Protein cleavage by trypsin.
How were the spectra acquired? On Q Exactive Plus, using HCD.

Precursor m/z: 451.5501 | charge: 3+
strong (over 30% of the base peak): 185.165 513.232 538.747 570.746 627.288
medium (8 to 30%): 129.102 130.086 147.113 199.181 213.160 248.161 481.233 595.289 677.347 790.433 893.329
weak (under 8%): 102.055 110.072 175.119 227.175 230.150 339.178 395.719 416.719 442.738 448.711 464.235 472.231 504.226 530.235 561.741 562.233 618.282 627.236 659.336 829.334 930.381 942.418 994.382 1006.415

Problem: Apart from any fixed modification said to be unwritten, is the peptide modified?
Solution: Yes, this peptide carries oxidation on M6.

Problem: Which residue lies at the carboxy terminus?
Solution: Lysine, i.e. K.

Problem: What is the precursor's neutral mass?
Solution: With 1.00728 as the proton mass, (m/z − 1.00728) × 3 = 1351.628 Da.

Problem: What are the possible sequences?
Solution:
- VIDERM[+15.9949]ESETK (99%)

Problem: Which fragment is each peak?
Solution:
570.75  y9²⁺
185.17  a2
538.75  y9-CH4SO²⁺
627.29  y10²⁺
513.23  y8²⁺
248.16  y2
595.29  y10-CH4SO²⁺
129.10  y1-H2O
481.23  y8-CH4SO²⁺
147.11  y1
213.16  b2
130.09  y1-NH3
562.23  y9-NH3²⁺
464.24  y4
561.74  y9-H2O²⁺
618.28  y10-H2O²⁺
504.23  y8-H2O²⁺
230.15  y2-H2O
448.71  y7²⁺
102.06  Imm-E

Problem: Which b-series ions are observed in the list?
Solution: b2.